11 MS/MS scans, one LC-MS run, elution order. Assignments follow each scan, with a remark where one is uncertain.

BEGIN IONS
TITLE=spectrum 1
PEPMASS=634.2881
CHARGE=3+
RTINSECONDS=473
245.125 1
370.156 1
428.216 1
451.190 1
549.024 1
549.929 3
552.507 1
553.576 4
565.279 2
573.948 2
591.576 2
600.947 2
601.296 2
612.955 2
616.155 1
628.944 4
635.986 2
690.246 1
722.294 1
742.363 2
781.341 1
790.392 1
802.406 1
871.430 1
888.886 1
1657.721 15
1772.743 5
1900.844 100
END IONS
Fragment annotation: y8 871.43, y15 1657.72, y16 1772.74, parent 1900.84
Proposed sequence: KDPDGDRDMPAQDGVER
How sure: tentative, 50%
Also possible: none

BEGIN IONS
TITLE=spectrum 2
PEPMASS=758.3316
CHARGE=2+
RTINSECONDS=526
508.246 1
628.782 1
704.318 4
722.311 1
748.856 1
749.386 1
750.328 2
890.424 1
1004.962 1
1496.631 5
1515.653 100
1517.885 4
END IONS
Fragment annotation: nothing assigned
Proposed sequence: not identified

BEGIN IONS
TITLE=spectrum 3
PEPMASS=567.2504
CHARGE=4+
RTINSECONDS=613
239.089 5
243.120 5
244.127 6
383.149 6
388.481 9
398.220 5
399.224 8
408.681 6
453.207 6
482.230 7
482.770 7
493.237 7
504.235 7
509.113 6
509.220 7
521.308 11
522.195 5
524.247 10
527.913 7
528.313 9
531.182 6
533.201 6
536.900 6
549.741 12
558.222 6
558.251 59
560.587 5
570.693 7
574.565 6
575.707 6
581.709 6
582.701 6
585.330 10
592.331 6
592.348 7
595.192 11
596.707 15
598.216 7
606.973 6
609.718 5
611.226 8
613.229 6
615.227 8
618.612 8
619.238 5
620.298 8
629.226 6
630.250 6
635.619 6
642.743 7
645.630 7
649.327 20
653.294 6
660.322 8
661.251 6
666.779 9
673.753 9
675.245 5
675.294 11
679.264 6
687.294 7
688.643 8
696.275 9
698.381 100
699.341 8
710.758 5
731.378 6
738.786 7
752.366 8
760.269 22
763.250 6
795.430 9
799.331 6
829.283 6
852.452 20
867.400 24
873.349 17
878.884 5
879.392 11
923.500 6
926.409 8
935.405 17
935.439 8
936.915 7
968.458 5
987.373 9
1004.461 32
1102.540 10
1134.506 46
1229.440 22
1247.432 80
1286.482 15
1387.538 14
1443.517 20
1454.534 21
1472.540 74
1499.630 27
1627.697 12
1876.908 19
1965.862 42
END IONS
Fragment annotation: nothing assigned
Proposed sequence: unassigned

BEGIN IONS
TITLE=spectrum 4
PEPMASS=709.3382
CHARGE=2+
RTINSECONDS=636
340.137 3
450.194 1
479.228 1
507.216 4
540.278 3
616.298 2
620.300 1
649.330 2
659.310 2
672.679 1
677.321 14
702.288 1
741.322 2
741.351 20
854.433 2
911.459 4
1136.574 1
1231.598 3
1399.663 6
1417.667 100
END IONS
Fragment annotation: nothing assigned
Proposed sequence: none found

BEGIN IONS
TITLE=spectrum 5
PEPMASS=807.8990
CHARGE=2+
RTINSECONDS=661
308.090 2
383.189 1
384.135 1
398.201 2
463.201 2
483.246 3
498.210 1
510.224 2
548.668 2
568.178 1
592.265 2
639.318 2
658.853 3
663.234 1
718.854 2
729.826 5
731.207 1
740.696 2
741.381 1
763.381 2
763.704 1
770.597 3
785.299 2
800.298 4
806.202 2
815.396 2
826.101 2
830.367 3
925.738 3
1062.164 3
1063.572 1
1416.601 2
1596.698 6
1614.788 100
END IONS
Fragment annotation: nothing assigned
Proposed sequence: no reliable match

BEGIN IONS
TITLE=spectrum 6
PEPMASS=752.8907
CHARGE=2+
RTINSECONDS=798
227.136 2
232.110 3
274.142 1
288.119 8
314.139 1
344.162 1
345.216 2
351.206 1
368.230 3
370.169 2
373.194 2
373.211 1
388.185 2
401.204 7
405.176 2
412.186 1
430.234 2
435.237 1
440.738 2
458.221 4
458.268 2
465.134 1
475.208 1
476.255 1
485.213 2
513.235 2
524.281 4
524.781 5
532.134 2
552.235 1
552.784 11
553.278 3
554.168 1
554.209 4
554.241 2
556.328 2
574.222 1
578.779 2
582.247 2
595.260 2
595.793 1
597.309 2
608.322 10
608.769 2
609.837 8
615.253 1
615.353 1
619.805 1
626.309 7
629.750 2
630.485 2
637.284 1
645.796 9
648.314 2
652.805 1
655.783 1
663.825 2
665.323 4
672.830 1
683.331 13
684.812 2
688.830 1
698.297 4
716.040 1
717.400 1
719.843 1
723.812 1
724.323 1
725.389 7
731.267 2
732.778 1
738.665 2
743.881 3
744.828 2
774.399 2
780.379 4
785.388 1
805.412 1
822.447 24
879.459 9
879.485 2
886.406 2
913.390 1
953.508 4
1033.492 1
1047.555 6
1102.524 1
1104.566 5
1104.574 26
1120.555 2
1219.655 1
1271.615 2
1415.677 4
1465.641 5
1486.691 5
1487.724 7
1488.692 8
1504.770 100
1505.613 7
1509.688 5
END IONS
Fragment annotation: nothing assigned
Proposed sequence: no confident match

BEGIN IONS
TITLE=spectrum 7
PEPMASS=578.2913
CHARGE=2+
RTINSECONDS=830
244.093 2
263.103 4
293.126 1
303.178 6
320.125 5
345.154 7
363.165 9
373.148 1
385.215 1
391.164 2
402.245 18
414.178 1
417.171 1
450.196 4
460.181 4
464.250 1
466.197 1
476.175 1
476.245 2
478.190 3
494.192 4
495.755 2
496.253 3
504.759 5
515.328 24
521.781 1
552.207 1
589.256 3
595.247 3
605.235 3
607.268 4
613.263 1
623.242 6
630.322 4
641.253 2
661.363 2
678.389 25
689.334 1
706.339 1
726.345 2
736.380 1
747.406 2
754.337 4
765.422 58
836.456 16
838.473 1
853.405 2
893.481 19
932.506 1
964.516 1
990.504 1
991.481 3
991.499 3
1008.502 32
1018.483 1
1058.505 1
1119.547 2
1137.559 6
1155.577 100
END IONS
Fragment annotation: b3 320.13, b4-H2O 373.15, y8^2 476.25, y9-H2O^2 495.76, y9^2 504.76, y6-H2O 747.41, y6 765.42, y7 836.46, y9-H2O 990.50, y9-NH3 991.48, y9 1008.50, parent 1155.58
Proposed sequence: FGDAFATLWK
How sure: tentative, 60%
Also possible: none

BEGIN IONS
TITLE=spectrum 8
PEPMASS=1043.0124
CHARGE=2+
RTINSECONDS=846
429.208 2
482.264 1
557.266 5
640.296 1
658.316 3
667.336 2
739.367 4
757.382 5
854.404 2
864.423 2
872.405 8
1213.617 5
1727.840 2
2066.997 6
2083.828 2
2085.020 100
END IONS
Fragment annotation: y5 667.34, b13-H2O^2 757.38, y7-H2O 864.42, parent 2085.02
Proposed sequence: DWKEIISIMSTNIDYEK
How sure: tentative, 55%
Also possible: none

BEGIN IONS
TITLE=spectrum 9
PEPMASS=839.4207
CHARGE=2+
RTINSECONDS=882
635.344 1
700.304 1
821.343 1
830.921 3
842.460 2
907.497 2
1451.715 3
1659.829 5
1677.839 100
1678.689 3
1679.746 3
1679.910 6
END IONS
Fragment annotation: nothing assigned
Proposed sequence: no peptide assigned

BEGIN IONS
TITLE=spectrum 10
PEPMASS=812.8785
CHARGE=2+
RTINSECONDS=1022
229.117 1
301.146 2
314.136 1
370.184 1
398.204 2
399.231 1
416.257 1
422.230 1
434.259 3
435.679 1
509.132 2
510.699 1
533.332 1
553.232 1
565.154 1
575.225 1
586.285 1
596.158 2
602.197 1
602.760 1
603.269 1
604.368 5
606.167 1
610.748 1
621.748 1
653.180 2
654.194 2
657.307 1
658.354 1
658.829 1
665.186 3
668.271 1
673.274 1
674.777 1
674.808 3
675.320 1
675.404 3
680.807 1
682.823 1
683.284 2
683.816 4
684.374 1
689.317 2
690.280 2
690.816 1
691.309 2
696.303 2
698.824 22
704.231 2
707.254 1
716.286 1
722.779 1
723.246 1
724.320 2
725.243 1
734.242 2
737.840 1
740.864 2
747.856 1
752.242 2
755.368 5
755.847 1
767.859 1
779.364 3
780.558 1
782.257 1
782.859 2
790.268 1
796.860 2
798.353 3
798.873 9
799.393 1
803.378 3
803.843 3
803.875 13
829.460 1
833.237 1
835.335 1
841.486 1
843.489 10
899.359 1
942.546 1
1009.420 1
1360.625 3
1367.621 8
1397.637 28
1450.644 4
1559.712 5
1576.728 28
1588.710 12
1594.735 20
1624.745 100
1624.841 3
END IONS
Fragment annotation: nothing assigned
Proposed sequence: unknown

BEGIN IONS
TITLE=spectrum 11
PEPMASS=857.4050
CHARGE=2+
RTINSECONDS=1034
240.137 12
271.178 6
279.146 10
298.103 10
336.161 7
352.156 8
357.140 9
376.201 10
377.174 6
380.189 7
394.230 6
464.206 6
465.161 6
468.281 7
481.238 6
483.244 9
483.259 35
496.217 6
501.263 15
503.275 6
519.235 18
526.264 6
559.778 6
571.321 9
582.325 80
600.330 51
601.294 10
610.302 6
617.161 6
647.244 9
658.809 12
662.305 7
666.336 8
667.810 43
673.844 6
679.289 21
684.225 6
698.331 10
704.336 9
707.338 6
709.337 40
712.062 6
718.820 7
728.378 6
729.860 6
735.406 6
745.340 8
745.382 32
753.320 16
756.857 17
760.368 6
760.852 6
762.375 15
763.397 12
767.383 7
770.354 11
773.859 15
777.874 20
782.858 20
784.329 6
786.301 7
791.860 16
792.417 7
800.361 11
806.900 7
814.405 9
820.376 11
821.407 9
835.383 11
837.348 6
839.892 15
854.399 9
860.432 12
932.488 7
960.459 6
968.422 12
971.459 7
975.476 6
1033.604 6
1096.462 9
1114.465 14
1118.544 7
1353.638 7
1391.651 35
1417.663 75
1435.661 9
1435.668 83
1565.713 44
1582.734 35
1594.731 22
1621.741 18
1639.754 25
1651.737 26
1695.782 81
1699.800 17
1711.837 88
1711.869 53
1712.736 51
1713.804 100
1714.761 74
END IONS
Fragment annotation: nothing assigned
Proposed sequence: not identified

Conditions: Sample from Akkermansia muciniphila ATCC BAA-835. Experimental condition: strain: ATCC BAA-835; treatment: monoculture; medium: BHI base medium; material: cell pellet; time: 24 h. The protein sample was treated with trypsin for digestion. MS used: timsTOF Pro.